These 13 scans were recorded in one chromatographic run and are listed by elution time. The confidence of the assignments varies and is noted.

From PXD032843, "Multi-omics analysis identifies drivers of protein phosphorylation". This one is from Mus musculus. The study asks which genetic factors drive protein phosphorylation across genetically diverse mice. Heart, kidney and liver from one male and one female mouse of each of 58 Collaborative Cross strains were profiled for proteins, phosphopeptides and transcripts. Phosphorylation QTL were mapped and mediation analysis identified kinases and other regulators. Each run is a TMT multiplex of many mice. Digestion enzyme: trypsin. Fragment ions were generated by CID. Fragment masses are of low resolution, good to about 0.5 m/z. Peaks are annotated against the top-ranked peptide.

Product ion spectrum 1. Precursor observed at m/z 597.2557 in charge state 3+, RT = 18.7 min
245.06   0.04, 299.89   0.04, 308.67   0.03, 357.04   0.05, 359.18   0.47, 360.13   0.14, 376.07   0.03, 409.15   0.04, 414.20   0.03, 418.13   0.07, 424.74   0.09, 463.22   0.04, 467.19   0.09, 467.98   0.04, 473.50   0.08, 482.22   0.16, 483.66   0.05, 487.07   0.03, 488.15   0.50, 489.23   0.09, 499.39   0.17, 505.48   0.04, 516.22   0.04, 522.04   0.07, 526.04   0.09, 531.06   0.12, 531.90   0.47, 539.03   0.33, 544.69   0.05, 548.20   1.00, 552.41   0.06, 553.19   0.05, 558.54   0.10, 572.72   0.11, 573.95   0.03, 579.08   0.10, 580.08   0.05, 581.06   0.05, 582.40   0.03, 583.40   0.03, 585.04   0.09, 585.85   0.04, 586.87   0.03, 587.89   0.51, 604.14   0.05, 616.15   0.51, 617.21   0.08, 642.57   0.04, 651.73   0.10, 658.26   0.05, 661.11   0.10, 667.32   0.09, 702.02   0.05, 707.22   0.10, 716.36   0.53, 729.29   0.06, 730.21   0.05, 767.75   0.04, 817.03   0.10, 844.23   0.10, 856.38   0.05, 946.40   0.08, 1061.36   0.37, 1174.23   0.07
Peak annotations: y3 359.18, y4 488.15, y5 616.15, y5^2 308.67, y6 729.29, y7 844.23, y8^2 487.07, y9^2 544.69, b4 702.02, b5 817.03, b6 946.40, b7 1061.36, b7^2 531.06, b8 1174.23, b8^2 587.89, b9^2 651.73, b10^2 716.36, b4-98 604.14, b6-98^2 424.74, b7-98^2 482.22, b8-98^2 539.03, b10-98^2 667.32, b10-18^2 707.22, b8-18^2 or b8-17^2 579.08, y3 iso1 360.13, y4 iso1 489.23, y5 iso1 617.21
Candidate peptides:
1) (tmt)-SM(ox)S(ph)ADEDLQEPSR [65%]
2) (tmt)-S(ph)M(ox)SADEDLQEPSR [30%]
The fragments leave the site open.
Source protein: Negative elongation factor E (Nelfe, P19426)

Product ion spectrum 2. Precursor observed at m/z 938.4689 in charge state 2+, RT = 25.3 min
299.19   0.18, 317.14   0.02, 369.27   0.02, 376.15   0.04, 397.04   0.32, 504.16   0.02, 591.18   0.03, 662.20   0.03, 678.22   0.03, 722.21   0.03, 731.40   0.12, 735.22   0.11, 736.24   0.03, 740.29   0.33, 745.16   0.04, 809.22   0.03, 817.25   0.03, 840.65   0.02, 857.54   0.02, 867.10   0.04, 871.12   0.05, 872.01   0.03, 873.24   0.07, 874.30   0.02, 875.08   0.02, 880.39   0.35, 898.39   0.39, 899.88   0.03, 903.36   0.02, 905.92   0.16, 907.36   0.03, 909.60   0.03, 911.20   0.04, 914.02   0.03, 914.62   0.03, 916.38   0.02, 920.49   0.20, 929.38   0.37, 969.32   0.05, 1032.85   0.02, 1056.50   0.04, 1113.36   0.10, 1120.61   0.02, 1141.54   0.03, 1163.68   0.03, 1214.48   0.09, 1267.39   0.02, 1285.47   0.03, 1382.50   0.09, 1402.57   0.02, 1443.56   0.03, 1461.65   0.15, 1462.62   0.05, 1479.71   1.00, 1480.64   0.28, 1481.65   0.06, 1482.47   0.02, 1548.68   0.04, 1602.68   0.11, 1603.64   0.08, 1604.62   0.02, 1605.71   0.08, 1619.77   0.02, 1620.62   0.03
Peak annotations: y1 376.15, y2 504.16, y4 678.22, y5 735.22, y6 898.39, y7 969.32, y8 1056.50, y9 1113.36, y10 1214.48, y12 1382.50, y13 1479.71, y13^2 740.29, b1 397.04, b4 662.20, b7 907.36, b9 1141.54, y13-18 1461.65, y13-18^2 731.40, b5-18 745.16, b6-98 722.21, b7-98 809.22, b8-98 880.39, b13-98 1402.57, precursor-18^2 929.38, y5 iso1 736.24, y13 iso1 1480.64
Candidate peptides:
1) (tmt)-S(ph)PPATGSAYGSSQK(tmt) [99%]
Source protein: Thyroid hormone receptor-associated protein 3 (Thrap3, Q569Z6)

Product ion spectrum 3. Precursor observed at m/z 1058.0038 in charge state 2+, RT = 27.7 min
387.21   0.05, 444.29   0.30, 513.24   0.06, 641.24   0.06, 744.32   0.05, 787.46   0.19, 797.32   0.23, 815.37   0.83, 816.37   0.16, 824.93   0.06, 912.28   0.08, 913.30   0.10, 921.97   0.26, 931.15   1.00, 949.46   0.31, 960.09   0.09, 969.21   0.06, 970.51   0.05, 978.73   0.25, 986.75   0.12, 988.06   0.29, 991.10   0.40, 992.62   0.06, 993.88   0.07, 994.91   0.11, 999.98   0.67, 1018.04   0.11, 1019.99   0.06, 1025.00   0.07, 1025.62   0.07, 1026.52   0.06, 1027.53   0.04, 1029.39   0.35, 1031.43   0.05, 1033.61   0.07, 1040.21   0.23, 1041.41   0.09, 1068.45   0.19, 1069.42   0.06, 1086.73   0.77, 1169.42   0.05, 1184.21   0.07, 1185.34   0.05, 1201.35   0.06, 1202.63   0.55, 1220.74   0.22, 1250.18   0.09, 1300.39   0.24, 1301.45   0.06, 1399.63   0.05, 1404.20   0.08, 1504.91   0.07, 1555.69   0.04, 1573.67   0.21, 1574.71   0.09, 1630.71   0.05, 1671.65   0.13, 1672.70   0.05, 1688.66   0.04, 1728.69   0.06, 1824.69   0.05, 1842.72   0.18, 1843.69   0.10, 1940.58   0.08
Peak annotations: y3 387.21, y4 744.32, y5 815.37, y8 1086.73, y12 1504.91, y13 1671.65, b2 444.29, b10 1300.39, b12 1728.69, y5-18 797.32, y11-18 1399.63, y13-98 1573.67, y13-98^2 787.46, y14-98 1688.66, b3-98 513.24, b7-98 931.15, b8-18 1068.45, b10-98 1202.63, b12-98 1630.71, b14-98 1842.72, b14-98^2 921.97, y6-17 or b13^2 913.30, b7 or y7 1029.39, b8-18 iso1 1069.42, b10 iso1 1301.45, y13-98 iso1 1574.71, y13 iso1 1672.70, b14-98 iso1 1843.69
Candidate peptides:
1) (tmt)-VDS(ph)SSEDGVDAK(tmt)PDR [75%]
2) (tmt)-VDSSS(ph)EDGVDAK(tmt)PDR [15%]
3) (tmt)-VDSS(ph)SEDGVDAK(tmt)PDR [10%]
The fragments leave the site open.
Source protein: Caspase-7 (Casp7, P97864)

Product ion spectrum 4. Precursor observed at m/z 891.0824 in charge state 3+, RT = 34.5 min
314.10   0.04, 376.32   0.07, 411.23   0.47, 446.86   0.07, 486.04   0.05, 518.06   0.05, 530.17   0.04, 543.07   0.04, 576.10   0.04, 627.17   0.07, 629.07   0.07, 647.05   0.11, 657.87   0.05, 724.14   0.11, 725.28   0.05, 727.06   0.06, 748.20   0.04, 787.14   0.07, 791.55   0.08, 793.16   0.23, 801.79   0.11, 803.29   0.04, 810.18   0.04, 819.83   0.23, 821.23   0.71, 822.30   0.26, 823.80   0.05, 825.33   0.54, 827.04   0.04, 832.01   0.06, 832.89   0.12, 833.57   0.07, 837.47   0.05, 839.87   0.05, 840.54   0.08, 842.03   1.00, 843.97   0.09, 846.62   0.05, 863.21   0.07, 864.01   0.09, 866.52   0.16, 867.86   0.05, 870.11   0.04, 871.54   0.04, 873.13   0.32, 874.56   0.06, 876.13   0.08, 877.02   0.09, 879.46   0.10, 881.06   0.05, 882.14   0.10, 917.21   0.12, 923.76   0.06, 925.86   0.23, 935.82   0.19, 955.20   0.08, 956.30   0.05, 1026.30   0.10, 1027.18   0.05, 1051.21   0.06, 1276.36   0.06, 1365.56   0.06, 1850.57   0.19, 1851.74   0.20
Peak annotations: y6 530.17, y7 627.17, y7^2 314.10, y8 724.14, y9 821.23, y9^2 411.23, y10^2 446.86, y20^2 923.76, b6 825.33, b8 1051.21, b12 1365.56, b15^2 840.54, b17 1850.57, b17^2 925.86, y9-18 803.29, y18-18^2 801.79, y19-18^2 866.52, b11-18 1276.36, b15-98^2 791.55, b17-98^2 877.02, b17-18^2 or b17-17^2 917.21, y8 iso1 725.28, y9 iso1 822.30, b17 iso1 1851.74
Candidate peptides:
1) (tmt)-GGS(ph)EGQPEGSVASNNVAPPPPGGSGR [70%]
2) (tmt)-GGSEGQPEGS(ph)VASNNVAPPPPGGSGR [15%]
The fragments leave the site open.
Source protein: NHS-like protein 3 (Nhsl3, A2A7S8)

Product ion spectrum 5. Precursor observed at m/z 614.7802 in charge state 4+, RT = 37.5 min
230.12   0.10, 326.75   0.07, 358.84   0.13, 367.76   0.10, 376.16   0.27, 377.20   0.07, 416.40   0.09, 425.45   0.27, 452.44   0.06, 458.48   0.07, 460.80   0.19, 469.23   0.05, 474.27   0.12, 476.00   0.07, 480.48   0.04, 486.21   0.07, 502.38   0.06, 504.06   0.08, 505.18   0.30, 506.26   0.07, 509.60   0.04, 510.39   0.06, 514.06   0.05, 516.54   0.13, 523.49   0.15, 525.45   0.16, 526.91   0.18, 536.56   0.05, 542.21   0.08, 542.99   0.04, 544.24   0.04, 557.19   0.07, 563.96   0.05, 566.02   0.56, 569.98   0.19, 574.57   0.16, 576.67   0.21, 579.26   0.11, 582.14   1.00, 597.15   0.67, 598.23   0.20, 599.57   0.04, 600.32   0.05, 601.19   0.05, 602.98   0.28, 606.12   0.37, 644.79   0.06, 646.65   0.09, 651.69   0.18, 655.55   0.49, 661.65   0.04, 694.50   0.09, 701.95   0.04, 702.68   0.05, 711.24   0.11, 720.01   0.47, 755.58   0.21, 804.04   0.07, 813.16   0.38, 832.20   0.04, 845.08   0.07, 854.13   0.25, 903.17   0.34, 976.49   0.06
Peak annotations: y1 376.16, y2 505.18, y3^2 326.75, y6^2 526.91, y8^2 655.55, y9^2 720.01, y10^2 755.58, y11^2 813.16, b5 832.20, b8^2 574.57, b13^2 903.17, b14^2 976.49, b4-98 606.12, b8-98^2 525.45, b13-98^2 854.13, y1 iso1 377.20, y2 iso1 506.26
Candidate peptides:
1) (tmt)-GYS(ph)SQDAEEQDREFEK(tmt) [60%]
2) (tmt)-GYSS(ph)QDAEEQDREFEK(tmt) [35%]
The fragments leave the site open.
Source protein: 182 kDa tankyrase-1-binding protein (Tnks1bp1, P58871)

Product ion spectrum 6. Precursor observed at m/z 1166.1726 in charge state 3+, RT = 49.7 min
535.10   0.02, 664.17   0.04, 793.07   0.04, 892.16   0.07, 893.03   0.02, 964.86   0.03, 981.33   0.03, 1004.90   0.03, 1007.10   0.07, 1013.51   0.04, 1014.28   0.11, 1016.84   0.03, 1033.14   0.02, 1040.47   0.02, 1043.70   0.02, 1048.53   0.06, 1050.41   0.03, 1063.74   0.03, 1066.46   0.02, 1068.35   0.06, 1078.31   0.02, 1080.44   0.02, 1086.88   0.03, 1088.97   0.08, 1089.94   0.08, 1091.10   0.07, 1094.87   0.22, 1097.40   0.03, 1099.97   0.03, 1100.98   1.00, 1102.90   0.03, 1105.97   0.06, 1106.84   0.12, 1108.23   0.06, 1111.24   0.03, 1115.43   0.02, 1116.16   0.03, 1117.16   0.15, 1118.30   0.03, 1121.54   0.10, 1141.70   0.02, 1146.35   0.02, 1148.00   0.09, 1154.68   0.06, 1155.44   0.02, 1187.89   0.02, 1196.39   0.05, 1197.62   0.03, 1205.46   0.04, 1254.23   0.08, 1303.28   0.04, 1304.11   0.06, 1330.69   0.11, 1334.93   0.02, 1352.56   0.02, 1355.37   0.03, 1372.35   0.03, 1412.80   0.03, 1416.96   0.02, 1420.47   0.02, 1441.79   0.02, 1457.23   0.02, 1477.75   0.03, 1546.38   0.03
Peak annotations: y5 535.10, y6 664.17, y7 793.07, y8 892.16, y9 1007.10, b18^2 1097.40, b22^2 1352.56, b23^2 1416.96, y12-18 1372.35, b17-98^2 1004.90, b18-98^2 1048.53, b19-98^2 1105.97, b20-98^2 1196.39, b18-17^2 or b18-18^2 1088.97, y8 iso1 893.03
Candidate peptides:
1) (tmt)-S(ph)QPQVLVEQSQSASGRDSDT(ph)DVEEESSGR [25%]
2) (tmt)-SQPQVLVEQSQSASGRDS(ph)DT(ph)DVEEESSGR [15%]
3) (tmt)-S(ph)QPQVLVEQSQSASGRDS(ph)DTDVEEESSGR [10%]
4) (tmt)-SQPQVLVEQS(ph)QSASGRDSDT(ph)DVEEESSGR [5%]
The fragments leave the site open.

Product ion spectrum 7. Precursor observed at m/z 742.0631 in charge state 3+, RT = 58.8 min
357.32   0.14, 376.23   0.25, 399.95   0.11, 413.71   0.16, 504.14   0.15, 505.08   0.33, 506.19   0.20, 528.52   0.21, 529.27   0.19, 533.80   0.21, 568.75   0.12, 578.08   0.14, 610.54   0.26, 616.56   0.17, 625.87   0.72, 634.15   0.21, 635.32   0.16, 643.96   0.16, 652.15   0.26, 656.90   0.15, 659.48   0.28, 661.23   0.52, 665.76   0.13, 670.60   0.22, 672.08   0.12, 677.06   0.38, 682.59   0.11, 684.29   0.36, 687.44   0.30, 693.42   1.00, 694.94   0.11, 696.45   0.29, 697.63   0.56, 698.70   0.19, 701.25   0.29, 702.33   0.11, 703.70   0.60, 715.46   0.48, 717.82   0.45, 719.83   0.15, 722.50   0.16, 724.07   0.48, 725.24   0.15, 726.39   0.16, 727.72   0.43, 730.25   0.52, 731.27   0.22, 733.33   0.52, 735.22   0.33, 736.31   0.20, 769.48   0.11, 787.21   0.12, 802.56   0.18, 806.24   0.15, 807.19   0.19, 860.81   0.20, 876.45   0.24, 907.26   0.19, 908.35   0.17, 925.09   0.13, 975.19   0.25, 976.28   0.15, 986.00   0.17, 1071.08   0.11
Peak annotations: y1 376.23, y2 505.08, y3 634.15, y4 735.22, y5 806.24, y6 907.26, b7^2 659.48, b12^2 925.09, b3-98^2 357.32, b4-98^2 413.71, b8-98^2 661.23, b9-98^2 696.45, y4 iso1 736.31
Candidate peptides:
1) (tmt)-K(tmt)GS(ph)ITEYTATEEK(tmt) [90%]
2) (tmt)-K(tmt)GSIT(ph)EYTATEEK(tmt) [5%]
The fragments leave the site open.
Source protein: BCL2/adenovirus E1B 19 kDa protein-interacting protein 2 (Bnip2, O54940)

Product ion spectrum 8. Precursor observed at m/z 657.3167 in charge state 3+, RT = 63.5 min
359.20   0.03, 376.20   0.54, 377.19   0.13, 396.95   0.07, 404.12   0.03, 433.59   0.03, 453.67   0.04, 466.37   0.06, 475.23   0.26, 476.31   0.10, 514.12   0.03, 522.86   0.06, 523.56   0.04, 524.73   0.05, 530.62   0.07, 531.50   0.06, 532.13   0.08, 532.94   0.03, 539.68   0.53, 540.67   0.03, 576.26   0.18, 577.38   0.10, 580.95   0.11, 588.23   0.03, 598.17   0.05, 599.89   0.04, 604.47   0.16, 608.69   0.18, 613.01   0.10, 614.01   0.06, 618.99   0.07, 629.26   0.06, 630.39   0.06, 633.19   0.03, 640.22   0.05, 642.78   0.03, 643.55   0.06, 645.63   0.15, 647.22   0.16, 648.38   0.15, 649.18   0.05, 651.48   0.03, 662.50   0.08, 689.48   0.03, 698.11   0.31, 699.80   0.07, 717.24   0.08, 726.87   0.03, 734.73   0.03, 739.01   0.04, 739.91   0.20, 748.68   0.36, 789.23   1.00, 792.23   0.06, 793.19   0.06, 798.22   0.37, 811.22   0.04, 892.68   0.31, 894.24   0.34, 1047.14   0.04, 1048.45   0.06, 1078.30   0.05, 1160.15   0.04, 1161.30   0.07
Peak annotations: y1 376.20, y2 475.23, y3 576.26, y4 647.22, b2 404.12, b7 1047.14, b8^2 580.95, b10^2 698.11, b12^2 798.22, y1-17 359.20, y11-98^2 734.73, b4-18 640.22, b8-98^2 532.13, b9-98^2 613.01, b11^2 or b12-98^2 748.68, y1 iso1 377.19, y2 iso1 476.31
Candidate peptides:
1) (tmt)-SSS(ph)SC(cam)NDLYATVK(tmt) [40%]
2) (tmt)-SSSS(ph)C(cam)NDLYATVK(tmt) [40%]
3) (tmt)-SS(ph)SSC(cam)NDLYATVK(tmt) [10%]
4) (tmt)-S(ph)SSSC(cam)NDLYATVK(tmt) [5%]
The fragments leave the site open.
Source protein: Phosphoprotein associated with glycosphingolipid-enriched microdomains 1 (Pag1, Q3U1F9)

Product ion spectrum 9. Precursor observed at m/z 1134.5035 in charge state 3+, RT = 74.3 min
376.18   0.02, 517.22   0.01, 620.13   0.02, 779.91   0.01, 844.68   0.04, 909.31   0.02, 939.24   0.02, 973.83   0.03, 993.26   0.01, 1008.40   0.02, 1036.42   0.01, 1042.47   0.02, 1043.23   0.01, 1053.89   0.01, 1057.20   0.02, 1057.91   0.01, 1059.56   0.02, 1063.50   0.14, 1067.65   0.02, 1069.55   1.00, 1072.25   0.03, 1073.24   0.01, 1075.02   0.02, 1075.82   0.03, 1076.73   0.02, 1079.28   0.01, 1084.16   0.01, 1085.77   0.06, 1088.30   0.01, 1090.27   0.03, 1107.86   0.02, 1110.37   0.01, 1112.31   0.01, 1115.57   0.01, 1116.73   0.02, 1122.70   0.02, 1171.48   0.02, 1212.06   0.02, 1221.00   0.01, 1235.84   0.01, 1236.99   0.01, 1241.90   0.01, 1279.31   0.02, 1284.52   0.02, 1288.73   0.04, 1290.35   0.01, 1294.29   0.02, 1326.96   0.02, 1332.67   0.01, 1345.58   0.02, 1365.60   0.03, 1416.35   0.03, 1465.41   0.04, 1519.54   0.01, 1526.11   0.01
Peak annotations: b11^2 844.68, b13^2 973.83, b14-98^2 1008.40
Candidate peptides:
1) (tmt)-SSLPITEDEK(tmt)EEES(ph)S(ph)EEEDEDK(tmt) [80%]

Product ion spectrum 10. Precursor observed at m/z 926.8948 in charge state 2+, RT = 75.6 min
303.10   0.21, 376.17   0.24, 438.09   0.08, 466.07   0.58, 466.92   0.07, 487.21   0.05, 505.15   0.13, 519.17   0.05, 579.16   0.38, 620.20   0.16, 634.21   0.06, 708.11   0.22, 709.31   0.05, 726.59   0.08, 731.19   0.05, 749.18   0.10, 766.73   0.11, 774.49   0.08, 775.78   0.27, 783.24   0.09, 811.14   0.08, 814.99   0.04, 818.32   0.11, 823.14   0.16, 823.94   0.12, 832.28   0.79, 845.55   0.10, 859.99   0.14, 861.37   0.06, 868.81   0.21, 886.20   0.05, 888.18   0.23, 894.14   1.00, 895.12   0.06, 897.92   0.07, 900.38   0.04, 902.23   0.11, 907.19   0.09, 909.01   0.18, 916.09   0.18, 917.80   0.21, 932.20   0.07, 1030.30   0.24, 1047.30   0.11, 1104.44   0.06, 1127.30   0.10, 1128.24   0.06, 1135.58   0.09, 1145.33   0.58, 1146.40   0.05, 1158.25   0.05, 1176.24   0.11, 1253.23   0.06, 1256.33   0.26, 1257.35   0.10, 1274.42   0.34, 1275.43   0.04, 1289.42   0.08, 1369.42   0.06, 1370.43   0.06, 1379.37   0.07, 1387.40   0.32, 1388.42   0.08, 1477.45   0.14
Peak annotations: y1 376.17, y2 505.15, y3 620.20, y4 749.18, y6 1030.30, y7 1145.33, y8 1274.42, y9 1387.40, y10^2 775.78, y11^2 832.28, b2 303.10, b3 466.07, b4 579.16, b5 708.11, b6 823.14, b8 1104.44, b11 1477.45, y2-18 487.21, y4-18 731.19, y5-98 818.32, y6-98 932.20, y7-98 1047.30, y7-18 1127.30, y8-18 1256.33, y9-98 1289.42, y9-18 1369.42, y9-17 1370.43, y10-18^2 766.73, y11-98^2 783.24, b11-98 1379.37, a3 438.09, precursor-18^2 917.80, b3 iso1 466.92, y7 iso1 1146.40, y8 iso1 1275.43, y9 iso1 1388.42
Candidate peptides:
1) (ac)-M(ox)LYLEDNS(ph)EDEK(tmt) [99%]
Source protein: phosphatidate phosphatase (Lpin2, E9PWN0)

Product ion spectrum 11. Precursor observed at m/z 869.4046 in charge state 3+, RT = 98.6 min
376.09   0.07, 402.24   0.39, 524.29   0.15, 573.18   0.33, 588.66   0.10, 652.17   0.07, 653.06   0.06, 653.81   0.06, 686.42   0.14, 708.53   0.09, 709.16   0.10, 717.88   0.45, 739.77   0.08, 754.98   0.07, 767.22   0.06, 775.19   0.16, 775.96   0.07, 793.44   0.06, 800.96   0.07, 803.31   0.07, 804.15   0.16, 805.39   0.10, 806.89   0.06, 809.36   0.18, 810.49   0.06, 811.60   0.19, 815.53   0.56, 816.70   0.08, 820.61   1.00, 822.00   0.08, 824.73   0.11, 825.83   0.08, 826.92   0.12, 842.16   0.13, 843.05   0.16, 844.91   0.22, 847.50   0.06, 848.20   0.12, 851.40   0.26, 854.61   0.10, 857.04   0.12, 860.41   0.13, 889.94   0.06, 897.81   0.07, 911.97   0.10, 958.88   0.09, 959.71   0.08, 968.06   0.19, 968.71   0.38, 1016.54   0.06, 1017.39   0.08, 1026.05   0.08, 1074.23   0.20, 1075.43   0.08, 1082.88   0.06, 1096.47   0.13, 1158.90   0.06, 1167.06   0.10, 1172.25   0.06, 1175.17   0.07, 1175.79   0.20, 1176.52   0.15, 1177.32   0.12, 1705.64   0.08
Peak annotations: y5 803.31, y5^2 402.24, y7^2 524.29, y8 1176.52, y8^2 588.66, y9^2 653.81, y10^2 717.88, y11^2 775.19, y15^2 1017.39, b4 686.42, b12^2 844.91, y14-98^2 911.97, y15-98^2 968.71, y16-98^2 1026.05, b5-18 815.53, b13-98 1705.64, b15-98^2 1096.47, b3 or y12^3 573.18, b5-18 iso1 816.70, y8 iso1 1177.32
Candidate peptides:
1) (tmt)-DIDLFGS(ph)DEEEEDK(tmt)EAAR [99%]
Source protein: Elongation factor 1-delta (Eef1d, P57776)

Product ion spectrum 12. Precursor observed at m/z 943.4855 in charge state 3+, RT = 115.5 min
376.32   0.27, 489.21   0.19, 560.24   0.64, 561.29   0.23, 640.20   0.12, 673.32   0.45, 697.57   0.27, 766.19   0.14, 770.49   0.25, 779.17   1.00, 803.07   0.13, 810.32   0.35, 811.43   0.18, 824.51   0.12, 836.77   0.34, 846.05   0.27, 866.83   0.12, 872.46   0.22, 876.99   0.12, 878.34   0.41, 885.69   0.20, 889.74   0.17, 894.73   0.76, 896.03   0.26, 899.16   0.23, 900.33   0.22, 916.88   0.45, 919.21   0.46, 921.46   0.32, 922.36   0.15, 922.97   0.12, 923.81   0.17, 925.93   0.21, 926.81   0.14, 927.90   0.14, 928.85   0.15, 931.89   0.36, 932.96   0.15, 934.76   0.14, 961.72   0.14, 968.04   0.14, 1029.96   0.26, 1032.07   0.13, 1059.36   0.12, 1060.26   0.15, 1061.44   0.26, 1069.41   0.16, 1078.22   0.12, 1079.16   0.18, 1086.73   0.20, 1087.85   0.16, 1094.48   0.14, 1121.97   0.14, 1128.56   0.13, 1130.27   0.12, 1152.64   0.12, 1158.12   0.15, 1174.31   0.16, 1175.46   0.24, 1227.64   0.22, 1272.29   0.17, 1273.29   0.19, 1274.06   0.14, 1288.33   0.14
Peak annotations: y1 376.32, y2 489.21, y3 560.24, y4 673.32, y5 810.32, y8 1094.48, y11^2 640.20, y12^2 697.57, y13^2 779.17, y14^2 836.77, y17^2 1032.07, y19^2 1152.64, b4 766.19, b8 1272.29, b17^2 1078.22, y6-17 921.46, b5-17 878.34, b7-98 1059.36, y3 iso1 561.29, y5 iso1 811.43, y6-17 iso1 922.36
Candidate peptides:
1) (tmt)-S(ph)QIQEYVDYNGGAGVQHIALK(tmt) [95%]
Source protein: 4-hydroxyphenylpyruvate dioxygenase (Hpd, P49429)

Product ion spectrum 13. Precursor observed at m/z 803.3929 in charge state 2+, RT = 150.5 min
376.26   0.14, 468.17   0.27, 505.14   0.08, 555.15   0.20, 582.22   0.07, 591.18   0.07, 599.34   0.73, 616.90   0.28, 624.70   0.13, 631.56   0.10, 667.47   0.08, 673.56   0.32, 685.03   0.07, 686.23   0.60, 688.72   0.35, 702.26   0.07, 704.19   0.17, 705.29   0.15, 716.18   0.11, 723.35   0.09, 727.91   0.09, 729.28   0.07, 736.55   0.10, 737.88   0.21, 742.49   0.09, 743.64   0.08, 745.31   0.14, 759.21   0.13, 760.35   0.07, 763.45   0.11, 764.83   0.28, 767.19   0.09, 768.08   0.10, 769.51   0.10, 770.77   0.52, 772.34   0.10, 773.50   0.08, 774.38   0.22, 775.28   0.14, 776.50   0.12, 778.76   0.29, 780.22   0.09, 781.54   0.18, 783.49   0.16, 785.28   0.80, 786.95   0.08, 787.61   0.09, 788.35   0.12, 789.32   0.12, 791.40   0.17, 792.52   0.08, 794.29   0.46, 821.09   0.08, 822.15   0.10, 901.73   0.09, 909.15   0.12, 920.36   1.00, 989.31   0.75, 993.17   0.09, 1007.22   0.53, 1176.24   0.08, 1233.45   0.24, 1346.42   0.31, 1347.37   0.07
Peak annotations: y5 599.34, y6 686.23, y7 785.28, b4 821.09, b5 920.36, b6 1007.22, b8 1233.45, b9 1346.42, y5-17 582.22, b4-98 723.35, b6-18 989.31, precursor-18^2 794.29, b9 iso1 1347.37
Candidate peptides:
1) (tmt)-NFS(ph)YVSPELQL [99%]
Source protein: Protein kinase C eta type (Prkch, P23298)